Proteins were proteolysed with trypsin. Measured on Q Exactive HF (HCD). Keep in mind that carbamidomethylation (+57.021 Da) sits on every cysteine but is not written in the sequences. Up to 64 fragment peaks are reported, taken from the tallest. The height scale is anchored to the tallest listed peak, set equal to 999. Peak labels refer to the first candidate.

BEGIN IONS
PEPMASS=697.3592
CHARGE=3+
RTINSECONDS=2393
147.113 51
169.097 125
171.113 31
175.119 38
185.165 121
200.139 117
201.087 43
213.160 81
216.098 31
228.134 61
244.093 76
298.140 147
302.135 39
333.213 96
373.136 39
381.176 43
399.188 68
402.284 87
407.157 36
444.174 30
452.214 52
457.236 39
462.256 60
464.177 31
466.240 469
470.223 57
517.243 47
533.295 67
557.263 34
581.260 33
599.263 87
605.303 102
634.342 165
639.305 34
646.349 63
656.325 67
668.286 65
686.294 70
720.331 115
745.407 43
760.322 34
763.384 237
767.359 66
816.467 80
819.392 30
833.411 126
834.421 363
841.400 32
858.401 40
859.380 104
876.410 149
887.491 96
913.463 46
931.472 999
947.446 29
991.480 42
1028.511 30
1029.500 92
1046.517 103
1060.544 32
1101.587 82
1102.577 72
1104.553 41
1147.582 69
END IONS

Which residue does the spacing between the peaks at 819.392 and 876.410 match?
The residue matching the gap of 57.018 is glycine (G), residue mass 57.021.

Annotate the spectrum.
y1 (147.113); y3 (333.213); y4 (462.256); y5 (533.295); y6 (634.342); y7 (763.384); y8 (834.421); y9 (931.472); y9++ (466.240); y11 (1101.587); b2 (213.160); b6 (656.325); b7 (819.392); b8 (876.410); b10 (1046.517); y9-H2O (913.463); y9-H2O++ (457.236); b6-NH3 (639.305); b8-H2O (858.401); b8-NH3 (859.380); b10-H2O (1028.511); a2 (185.165); int. PA (169.097); int. GI (171.113); int. AE (201.087); int. EN-CO (216.098); int. GIG (228.134); int. EN (244.093); int. PAE (298.140); int. AET (302.135); int. ENE (373.136); int. PAET (399.188); int. NEY (407.157); int. AENE (444.174); int. NEYG (464.177); int. PAETA (470.223)

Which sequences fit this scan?
VLAENEYGIGLPAETAESVK (confidence 99%)
Looks chimeric with: ESQFLKEELVAAVEDVRK (3+, m/z 697.38): y3 (402.284); y5 (646.349); y8 (887.491); b8 (991.480); b9 (1104.553)